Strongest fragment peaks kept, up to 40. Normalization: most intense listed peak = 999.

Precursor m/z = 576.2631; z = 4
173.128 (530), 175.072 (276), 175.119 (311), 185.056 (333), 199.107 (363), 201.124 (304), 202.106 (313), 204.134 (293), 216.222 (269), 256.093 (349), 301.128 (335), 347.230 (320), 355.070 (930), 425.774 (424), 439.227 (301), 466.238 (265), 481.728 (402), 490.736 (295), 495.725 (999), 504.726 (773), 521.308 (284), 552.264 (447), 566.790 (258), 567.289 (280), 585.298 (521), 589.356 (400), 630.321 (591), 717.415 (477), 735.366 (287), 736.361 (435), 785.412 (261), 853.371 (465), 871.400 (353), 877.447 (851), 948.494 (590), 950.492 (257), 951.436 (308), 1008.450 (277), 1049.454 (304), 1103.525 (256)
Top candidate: unknown
Precursor neutral mass: 2301.023 Da

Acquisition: The material is from Mus musculus. Experimental condition: strain: C57BL/6; material: jejunum enterocytes. Proteolysis: trypsin. These are HCD spectra.